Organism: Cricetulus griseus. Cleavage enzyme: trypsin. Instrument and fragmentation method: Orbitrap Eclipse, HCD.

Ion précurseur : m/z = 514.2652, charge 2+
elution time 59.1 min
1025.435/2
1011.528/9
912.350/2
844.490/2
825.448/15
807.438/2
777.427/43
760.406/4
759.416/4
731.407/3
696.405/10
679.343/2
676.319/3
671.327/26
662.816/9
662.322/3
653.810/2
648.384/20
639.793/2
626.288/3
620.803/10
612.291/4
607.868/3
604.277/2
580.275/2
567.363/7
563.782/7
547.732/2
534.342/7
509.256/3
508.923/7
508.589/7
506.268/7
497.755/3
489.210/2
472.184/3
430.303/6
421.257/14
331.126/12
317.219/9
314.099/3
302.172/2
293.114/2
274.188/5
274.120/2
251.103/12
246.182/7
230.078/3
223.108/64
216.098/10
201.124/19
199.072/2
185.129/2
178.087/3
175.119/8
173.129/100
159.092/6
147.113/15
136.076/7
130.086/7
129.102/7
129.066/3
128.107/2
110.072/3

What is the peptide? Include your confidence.
SYENLFVR (confident, 99%)

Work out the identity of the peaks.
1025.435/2 ?
1011.528/9 ?
912.350/2 ?
844.490/2 ?
825.448/15 ?
807.438/2 ?
777.427/43 y6
760.406/4 y6-NH3
759.416/4 y6-H2O
731.407/3 ?
696.405/10 ?
679.343/2 ?
676.319/3 ?
671.327/26 ?
662.816/9 ?
662.322/3 ?
653.810/2 ?
648.384/20 y5
639.793/2 ?
626.288/3 ?
620.803/10 ?
612.291/4 ?
607.868/3 ?
604.277/2 ?
580.275/2 ?
567.363/7 ?
563.782/7 ?
547.732/2 ?
534.342/7 y4
509.256/3 ?
508.923/7 ?
508.589/7 ?
506.268/7 ?
497.755/3 ?
489.210/2 ?
472.184/3 ?
430.303/6 ?
421.257/14 y3
331.126/12 ?
317.219/9 ?
314.099/3 ?
302.172/2 ?
293.114/2 ?
274.188/5 y2
274.120/2 ?
251.103/12 b2
246.182/7 ?
230.078/3 ?
223.108/64 a2
216.098/10 ?
201.124/19 ?
199.072/2 ?
185.129/2 ?
178.087/3 ?
175.119/8 y1
173.129/100 ?
159.092/6 ?
147.113/15 ?
136.076/7 imm(Y)
130.086/7 ?
129.102/7 ?
129.066/3 ?
128.107/2 ?
110.072/3 ?
Probable co-eluting peptide: SLTNDWEEHLAVK (3+), giving y1 147.11, b2 201.12, y2 246.18, b3 302.17, y3 317.22, y4 430.30, y5 567.36, y6 696.41, y7 825.45, y8 1011.53